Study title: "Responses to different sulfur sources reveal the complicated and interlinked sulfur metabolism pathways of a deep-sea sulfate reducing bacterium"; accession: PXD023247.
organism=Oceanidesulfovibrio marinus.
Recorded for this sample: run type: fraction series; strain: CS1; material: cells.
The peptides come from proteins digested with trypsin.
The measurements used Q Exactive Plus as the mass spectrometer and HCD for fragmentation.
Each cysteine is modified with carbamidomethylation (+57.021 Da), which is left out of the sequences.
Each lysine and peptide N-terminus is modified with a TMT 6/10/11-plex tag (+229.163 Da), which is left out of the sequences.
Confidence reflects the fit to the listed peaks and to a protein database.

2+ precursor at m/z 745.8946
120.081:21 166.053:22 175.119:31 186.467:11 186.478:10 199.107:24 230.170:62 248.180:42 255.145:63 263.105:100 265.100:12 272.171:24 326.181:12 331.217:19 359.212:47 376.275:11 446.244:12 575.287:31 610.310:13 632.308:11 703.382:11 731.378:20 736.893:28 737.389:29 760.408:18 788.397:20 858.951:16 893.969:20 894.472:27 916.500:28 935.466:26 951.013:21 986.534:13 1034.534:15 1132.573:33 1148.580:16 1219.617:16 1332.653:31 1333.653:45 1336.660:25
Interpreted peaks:
y2-NH3	255.145
whole tag	230.170
b1	359.212
y11	1132.573
b3	575.287
y1	175.119
prec-H2O²⁺ 13C	737.389
y9	916.500
prec-H2O²⁺	736.893
b7	935.466
y2	272.171
imm F	120.081
b5	731.378
b6	788.397
a1	331.217
y7	760.408
b10	1219.617
b9	1148.580
b8	1034.534
y3-NH3	326.181
b2	446.244
b4	632.308
y6	703.382
Top hit: ESEGVGFVNAPR [0.99]
Molecular formula: C62[13C]4H104N17[15N]O21
Calculated mass: 1489.7728 Da
Error: +1.2 ppm
Explained intensity: 57%
Backbone bonds with an ion: 11 of 11
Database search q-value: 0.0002
From protein: Periplasmic [NiFe] hydrogenase large subunit (DQK91_07035, A0A6P1ZIP9)
Protein's organism: Oceanidesulfovibrio marinus
Observed mass: 1489.775 Da
Residues whose order the peaks leave open: none